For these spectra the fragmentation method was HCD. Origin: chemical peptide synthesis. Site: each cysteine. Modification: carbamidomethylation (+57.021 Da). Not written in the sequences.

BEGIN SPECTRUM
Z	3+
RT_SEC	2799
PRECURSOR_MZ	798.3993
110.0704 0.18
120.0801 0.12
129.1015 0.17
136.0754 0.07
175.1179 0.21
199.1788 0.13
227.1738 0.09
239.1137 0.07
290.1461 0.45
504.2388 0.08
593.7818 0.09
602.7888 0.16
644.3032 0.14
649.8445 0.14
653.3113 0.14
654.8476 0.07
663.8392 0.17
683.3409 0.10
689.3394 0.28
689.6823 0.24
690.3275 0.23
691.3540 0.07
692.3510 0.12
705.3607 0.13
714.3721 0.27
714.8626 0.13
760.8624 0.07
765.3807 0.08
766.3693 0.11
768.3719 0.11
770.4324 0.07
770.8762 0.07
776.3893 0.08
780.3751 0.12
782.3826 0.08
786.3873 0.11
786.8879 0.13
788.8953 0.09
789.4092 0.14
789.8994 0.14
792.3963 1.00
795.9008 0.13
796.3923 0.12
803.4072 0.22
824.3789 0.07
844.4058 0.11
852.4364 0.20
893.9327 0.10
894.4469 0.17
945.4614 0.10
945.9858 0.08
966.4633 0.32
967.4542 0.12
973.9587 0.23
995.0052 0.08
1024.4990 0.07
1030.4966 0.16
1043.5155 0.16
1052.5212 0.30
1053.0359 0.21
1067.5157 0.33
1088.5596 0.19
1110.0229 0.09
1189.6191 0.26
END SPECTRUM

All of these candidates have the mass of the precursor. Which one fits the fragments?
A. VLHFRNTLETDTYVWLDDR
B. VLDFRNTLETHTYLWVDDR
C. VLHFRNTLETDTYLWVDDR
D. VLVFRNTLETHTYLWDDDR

Candidate B: VLDFRNTLETHTYLWVDDR. Number of matched b and y ions: 11 for A, 18 for B, 14 for C and 5 for D.

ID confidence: confident
Fragment assignments:
175.1179: y1
290.1461: y2
504.2388: y4
690.3275: y5
803.4072: y6
966.4633: y7
1067.5157: y8
602.7888: y9^2
653.3113: y10^2
689.3394: y16^3
1088.5596: b9
1189.6191: b10
663.8392: b11^2
714.3721: b12^2
795.9008: b13^2
852.4364: b14^2
995.0052: b16^2
1052.5212: b17^2
1110.0229: b18^2
786.3873: y6-NH3
593.7818: y9-H2O^2
644.3032: y10-H2O^2
765.3807: y12-H2O^2
1024.4990: y16-H2O^2
654.8476: b11-H2O^2
705.3607: b12-H2O^2
786.8879: b13-H2O^2
1043.5155: b17-H2O^2
792.3963: parent-H2O^3
239.1137: internal TH
110.0704: immonium H
120.0801: immonium F
136.0754: immonium Y